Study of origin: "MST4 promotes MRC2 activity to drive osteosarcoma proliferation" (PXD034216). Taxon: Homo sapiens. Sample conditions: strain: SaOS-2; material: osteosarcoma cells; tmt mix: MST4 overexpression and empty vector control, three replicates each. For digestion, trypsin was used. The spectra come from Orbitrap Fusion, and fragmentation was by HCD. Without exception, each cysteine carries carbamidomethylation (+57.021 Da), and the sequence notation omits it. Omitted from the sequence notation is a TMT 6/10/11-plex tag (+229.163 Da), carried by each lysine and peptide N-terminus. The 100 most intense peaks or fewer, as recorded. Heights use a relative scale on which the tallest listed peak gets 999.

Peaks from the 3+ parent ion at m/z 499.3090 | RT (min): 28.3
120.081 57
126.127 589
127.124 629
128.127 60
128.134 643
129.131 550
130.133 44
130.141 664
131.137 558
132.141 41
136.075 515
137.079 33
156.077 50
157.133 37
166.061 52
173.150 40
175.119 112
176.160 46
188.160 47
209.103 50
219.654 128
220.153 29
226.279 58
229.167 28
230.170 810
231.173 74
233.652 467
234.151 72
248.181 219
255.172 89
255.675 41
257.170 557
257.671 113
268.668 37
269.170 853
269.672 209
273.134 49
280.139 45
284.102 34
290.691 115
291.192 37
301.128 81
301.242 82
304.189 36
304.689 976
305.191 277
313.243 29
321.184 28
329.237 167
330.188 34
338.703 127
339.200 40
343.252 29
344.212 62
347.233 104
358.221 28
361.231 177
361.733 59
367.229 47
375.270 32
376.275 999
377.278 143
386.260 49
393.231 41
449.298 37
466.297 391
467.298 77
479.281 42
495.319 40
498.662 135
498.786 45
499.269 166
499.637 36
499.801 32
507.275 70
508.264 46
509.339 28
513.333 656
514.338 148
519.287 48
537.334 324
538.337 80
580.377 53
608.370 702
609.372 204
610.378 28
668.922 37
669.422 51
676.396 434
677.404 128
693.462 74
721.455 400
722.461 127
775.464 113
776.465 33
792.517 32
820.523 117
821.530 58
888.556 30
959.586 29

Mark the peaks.
126.13 reporter ion, 127.12 reporter ion, 128.13 reporter ion, 128.13 reporter ion, 129.13 reporter ion, 130.13 reporter ion, 130.14 reporter ion, 131.14 reporter ion, 132.14 reporter ion 13C, 136.08 Y immonium, 137.08 Y immonium 13C, 209.10 int. HA, 230.17 intact tag, 231.17 intact tag 13C, 233.65 b2^2+, 234.15 b2^2+ 13C, 257.17 y2^2+, 257.67 y2^2+ 13C, 269.17 b3^2+, 269.67 b3^2+ 13C, 273.13 int. YH-CO, 280.14 int. HAA, 301.13 int. YH, 301.24 a1, 304.69 b4^2+, 305.19 b4^2+ 13C, 329.24 b1, 330.19 y3-NH3^2+, 338.70 y3^2+, 344.21 y7^3+, 361.23 b5^2+, 361.73 b5^2+ 13C, 376.28 y1, 377.28 y1 13C, 466.30 b2, 467.30 b2 13C, 509.34 a3, 513.33 y2, 514.34 y2 13C, 537.33 b3, 538.34 b3 13C, 580.38 a4, 608.37 b4, 609.37 b4 13C, 610.38 b4 13C2, 676.40 y3, 677.40 y3 13C, 693.46 a5, 721.46 b5, 722.46 b5 13C, 775.46 y4, 776.47 y4 13C, 820.52 b6, 821.53 b6 13C, 888.56 y5, 959.59 y6

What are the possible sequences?
VHAALVYHK [confident, 99%]